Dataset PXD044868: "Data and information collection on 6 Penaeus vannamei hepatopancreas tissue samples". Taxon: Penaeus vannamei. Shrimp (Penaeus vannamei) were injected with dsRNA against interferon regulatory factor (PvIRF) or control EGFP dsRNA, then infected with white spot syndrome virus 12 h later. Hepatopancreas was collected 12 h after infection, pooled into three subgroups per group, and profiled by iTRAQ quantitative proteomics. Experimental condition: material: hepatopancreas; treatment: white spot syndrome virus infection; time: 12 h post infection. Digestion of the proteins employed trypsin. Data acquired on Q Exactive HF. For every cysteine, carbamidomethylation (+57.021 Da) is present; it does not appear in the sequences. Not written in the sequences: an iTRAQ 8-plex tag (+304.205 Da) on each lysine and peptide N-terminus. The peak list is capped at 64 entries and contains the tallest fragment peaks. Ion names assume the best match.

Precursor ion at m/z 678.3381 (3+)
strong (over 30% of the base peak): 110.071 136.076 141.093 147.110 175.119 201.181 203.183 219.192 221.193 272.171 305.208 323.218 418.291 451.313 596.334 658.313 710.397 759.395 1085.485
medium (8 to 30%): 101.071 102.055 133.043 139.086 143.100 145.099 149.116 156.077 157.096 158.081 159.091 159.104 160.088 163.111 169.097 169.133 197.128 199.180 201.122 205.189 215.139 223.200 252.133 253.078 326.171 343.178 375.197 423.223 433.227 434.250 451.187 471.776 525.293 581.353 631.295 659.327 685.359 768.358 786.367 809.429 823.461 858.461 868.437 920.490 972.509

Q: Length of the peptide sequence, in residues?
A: Length: 15 residues.

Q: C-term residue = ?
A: That is arginine (R).

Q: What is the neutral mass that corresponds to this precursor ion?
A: 2031.992 Da, the result of (m/z minus 1.00728) times 3.

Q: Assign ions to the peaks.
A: 175.12: y1 +R, 375.20: y3 +AE, 658.31: y6 +PAD, 786.37: y7 +Q, 525.29: b2 +GY, 596.33: b3 +A, 759.40: b4 +Y, 858.46: b5 +V, 972.51: b6 +N, 768.36: y7-H2O, 101.07: imm(Q), 102.06: imm(E), 136.08: imm(Y)

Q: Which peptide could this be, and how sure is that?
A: GYAYVNFQQPADAER (confident)

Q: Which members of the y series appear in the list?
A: y1, y3, y6 and y7.

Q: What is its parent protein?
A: Polyadenylate-binding protein (C7M84_023243, A0A423U4E7), residues 53 to 67 (shared; other genes: 1).

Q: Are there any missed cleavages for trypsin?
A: None were missed.